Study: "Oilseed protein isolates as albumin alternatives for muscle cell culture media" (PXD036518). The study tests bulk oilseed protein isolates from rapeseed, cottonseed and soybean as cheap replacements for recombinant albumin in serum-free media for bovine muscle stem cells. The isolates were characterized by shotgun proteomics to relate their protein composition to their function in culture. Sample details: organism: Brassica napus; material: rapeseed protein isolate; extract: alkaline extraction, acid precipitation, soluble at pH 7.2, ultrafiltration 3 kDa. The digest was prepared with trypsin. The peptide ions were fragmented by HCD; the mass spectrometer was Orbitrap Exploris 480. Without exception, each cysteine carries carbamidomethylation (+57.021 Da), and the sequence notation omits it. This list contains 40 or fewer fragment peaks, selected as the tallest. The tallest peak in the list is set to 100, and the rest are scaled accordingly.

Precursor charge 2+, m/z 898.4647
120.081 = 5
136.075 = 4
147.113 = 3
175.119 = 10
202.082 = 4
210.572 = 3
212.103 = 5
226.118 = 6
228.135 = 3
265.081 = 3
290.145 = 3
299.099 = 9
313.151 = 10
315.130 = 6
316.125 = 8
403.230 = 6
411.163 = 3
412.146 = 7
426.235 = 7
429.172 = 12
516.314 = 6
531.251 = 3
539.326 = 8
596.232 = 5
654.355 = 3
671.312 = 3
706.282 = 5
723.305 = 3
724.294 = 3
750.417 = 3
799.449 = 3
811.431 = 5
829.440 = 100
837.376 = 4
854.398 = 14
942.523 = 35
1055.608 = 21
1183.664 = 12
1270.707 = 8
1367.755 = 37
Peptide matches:
1. [Acetyl]-ASNNPSQLLPSELIDR | 0.99
PTMs: acetylation on the N-terminus
Theoretical neutral mass: 1794.9112 Da
Protein match: U6 snRNA-associated Sm-like protein LSm5 (LSM5, A0ABQ8EE60)
Measured neutral mass: 1794.915 Da
Marked peaks:
y(7)+: 829.44
y(12)+: 1367.76
y(8)+: 942.52
y(9)+: 1055.61
b(8)+: 854.40
y(10)+: 1183.66
b(4)+: 429.17
y(1)+: 175.12
internal PSQ: 313.15
internal SNN: 316.13
y(11)+: 1270.71
internal PSQL: 426.24
b(4)-NH3+: 412.15
y(3)+: 403.23
y(4)+: 516.31
b(3)+: 315.13
b(6)-NH3+: 596.23
y(7)-H2O+: 811.43
internal NP: 212.10
b(8)-NH3+: 837.38
internal SN: 202.08
y(2)+: 290.15
b(7)-NH3+: 724.29
b(7)-H2O+: 723.31
b(4)-H2O+: 411.16